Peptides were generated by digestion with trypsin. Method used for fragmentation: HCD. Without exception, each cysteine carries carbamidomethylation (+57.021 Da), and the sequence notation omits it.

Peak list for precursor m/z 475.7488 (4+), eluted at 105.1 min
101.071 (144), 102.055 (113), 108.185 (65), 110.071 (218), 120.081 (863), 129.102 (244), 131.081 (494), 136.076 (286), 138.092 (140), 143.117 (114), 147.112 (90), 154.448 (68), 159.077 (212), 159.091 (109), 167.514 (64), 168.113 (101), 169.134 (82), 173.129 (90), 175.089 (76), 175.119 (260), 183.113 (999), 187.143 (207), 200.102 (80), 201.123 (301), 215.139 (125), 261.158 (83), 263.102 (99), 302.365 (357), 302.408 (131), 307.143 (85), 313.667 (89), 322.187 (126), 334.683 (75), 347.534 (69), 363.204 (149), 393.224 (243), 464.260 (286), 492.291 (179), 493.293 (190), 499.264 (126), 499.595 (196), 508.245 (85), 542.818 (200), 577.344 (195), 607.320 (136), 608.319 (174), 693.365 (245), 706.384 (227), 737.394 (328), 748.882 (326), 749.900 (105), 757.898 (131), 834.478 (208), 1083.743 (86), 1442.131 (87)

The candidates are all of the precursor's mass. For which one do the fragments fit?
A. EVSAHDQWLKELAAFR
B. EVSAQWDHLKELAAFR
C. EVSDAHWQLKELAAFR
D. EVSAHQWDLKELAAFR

(B)

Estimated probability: 99%
Fragment annotation:
| m/z | ion |
|---|---|
| 101.071 | imm Q |
| 102.055 | a1 |
| 110.071 | imm H |
| 120.081 | imm F |
| 159.091 | imm W |
| 175.119 | y1 |
| 201.123 | a2 |
| 322.187 | y2 |
| 393.224 | y3 |
| 464.260 | y4 |
| 542.818 | y9++ |
| 577.344 | y5 |
| 693.365 | y11++ |
| 706.384 | y6 |
| 748.882 | y12-NH3++ |
| 834.478 | y7 |